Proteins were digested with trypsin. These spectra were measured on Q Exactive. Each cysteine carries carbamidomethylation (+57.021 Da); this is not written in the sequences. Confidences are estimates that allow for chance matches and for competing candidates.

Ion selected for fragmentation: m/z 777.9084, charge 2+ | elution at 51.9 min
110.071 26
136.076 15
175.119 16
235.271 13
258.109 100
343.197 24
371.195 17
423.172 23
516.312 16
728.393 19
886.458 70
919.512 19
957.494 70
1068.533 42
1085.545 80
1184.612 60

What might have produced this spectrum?
AGEIVQAGTPDDILR
How sure: almost certain
Also possible: -

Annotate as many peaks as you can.
175.119 (y1 +R) | 516.312 (y4 +DIL) | 728.393 (y6 +PD) | 886.458 (y8 +GT) | 957.494 (y9 +A) | 1085.545 (y10 +Q) | 1184.612 (y11 +V) | 258.109 (b3 +AGE) | 371.195 (b4 +I) | 1068.533 (y10-NH3) | 343.197 (a4)

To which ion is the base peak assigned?
The signal at m/z 258.109 is annotated b3: the first 3 residues (AGE), charge 1+.